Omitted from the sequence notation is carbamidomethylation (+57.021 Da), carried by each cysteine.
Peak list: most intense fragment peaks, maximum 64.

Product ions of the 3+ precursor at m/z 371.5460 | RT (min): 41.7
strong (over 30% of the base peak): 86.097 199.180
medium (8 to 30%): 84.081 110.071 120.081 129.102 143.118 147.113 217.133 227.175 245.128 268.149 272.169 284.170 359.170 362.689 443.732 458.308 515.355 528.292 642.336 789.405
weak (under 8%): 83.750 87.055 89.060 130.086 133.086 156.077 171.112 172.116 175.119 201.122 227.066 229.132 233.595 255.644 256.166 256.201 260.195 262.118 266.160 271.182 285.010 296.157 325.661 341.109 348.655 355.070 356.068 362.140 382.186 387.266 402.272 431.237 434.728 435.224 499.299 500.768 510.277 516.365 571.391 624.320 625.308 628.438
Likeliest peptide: ILPFNPFHK (99%)
Modifications: none
Chemical formula: C56H81N13O11
Precursor error: -1.5 ppm
Explained intensity: 67%
Protein: Carboxylic ester hydrolase (PSYICH_LOCUS2769, A0A9P0G9G0)
Residues: 448-456
Protein's organism: Psylliodes chrysocephalus
Observed mass: 1111.616 Da
Assignments: K-NH3 immonium 84.08; L/I immonium 86.10; N immonium 87.06; H immonium 110.07; F immonium 120.08; y(1)-H2O 129.10; y(1)-NH3 130.09; y(1) 147.11; a(2) 199.18; int. PF-CO 217.13; b(2) 227.18; int. PF 245.13; int. FN 262.12; y(2)-H2O 266.16; y(2) 284.17; y(7)+++ 296.16; int. PFN 359.17; int. PFH 382.19; y(3) 431.24; y(7)-NH3++ 435.22; y(7)++ 443.73; y(4) 528.29; y(5)-NH3 625.31; y(5) 642.34; y(6) 789.41

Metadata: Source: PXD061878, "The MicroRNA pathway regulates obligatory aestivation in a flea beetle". The specimen is from Psylliodes chrysocephalus. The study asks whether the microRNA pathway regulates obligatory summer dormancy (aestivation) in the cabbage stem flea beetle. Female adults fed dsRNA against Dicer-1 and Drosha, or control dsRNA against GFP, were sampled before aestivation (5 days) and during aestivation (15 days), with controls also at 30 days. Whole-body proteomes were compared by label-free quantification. Sample details: material: whole body, adult females (pool of 4). The proteins underwent trypsin digestion. Note that the data were acquired on Q Exactive with HCD fragmentation.